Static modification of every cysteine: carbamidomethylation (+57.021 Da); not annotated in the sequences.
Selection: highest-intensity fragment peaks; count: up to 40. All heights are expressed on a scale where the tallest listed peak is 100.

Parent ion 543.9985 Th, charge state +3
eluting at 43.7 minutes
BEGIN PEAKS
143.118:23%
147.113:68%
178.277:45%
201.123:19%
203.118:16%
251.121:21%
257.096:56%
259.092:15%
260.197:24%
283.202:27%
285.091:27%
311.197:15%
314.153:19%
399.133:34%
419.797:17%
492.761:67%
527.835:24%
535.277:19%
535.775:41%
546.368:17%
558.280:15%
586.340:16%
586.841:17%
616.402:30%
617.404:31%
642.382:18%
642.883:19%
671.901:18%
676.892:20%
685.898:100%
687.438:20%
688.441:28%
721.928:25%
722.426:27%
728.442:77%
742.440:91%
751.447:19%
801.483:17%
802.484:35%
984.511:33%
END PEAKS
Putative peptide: AVTLRSLRSWLSLK, probability 0.60
Peak annotations: 143.118 = a2+; 147.113 = y1+; 260.197 = y2+; 642.382 = b11++; 642.883 = b11++ isotope; 676.892 = b12-H2O++; 685.898 = b12++; 721.928 = y12-NH3++; 722.426 = y12-NH3++ isotope; 742.440 = b13++

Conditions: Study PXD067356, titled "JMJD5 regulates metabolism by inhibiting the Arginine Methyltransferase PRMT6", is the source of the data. The study covers Homo sapiens and Mus musculus. Experimental condition: genotype: JMJD5 wild type. The peptides come from proteins digested with trypsin. For these measurements the instrument was Orbitrap Fusion Lumos and fragmentation was done by HCD.